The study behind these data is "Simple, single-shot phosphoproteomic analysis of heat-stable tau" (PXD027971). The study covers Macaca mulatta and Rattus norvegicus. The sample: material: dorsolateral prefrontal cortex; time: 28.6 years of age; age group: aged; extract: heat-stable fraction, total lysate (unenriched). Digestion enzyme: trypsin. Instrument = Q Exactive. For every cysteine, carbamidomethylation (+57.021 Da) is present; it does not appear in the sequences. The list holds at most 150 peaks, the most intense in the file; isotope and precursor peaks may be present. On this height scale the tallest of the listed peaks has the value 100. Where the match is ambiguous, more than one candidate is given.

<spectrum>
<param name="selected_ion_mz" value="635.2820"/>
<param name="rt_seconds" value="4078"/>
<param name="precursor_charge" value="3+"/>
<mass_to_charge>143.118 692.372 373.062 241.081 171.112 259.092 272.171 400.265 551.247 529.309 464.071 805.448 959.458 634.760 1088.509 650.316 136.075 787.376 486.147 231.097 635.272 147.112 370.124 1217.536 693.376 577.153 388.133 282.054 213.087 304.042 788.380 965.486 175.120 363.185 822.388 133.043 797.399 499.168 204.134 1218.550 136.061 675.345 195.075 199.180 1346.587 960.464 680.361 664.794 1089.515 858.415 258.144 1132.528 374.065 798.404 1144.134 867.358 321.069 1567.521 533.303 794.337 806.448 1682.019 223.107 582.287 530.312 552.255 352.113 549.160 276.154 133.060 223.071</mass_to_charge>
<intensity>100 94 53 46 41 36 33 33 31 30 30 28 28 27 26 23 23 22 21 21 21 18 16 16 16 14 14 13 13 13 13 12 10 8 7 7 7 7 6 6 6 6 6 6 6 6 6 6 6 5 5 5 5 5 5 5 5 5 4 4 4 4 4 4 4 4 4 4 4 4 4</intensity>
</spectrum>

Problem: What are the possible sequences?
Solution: AVEEEEEETAHVGMSEK
Probability correct: 0.99

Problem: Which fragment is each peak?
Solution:
143.118 a2
147.112 y1
171.112 b2
258.144 y2-H2O
276.154 y2
363.185 y3
370.124 int(EEE-H2O)
388.133 int(EEE)
551.247 y5
552.255 y5 isotope
650.316 y6
664.794 y12-H2O++
787.376 y7
788.380 y7 isotope
858.415 y8
867.358 y15++
959.458 y9
960.464 y9 isotope
1088.509 y10
1089.515 y10 isotope
1217.536 y11
1218.550 y11 isotope
1346.587 y12

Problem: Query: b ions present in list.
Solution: b2.